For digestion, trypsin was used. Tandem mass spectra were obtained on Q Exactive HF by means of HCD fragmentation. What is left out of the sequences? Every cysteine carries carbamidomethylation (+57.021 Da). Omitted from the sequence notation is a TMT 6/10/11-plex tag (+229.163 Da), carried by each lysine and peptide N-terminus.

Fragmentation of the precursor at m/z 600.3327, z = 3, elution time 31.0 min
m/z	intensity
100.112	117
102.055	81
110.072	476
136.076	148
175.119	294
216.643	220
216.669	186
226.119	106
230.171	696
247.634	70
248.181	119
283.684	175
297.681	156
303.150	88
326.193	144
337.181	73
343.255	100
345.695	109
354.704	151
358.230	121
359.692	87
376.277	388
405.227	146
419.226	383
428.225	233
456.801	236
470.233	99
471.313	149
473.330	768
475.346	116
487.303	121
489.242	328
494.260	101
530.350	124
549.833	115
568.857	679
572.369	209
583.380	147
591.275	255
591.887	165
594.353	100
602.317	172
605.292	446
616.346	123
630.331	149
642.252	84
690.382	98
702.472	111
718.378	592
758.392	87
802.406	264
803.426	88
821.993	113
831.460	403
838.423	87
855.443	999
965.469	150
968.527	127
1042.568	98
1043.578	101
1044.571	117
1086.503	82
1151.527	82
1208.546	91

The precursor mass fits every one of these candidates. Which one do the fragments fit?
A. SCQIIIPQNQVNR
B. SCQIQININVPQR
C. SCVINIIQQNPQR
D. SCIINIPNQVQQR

The answer is A. Count the b and y ions that match: 9 for A, 3 for B, 2 for C and 1 for D.

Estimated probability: 99%
Peak annotations:
m/z 175.119: y1
m/z 230.171: intact tag
m/z 428.225: y7^2+
m/z 470.233: int(QNQV)
m/z 605.292: b3
m/z 630.331: y5
m/z 690.382: a4
m/z 718.378: b4
m/z 758.392: y6
m/z 831.460: b5
m/z 838.423: y7-NH3
m/z 855.443: y7
m/z 968.527: y8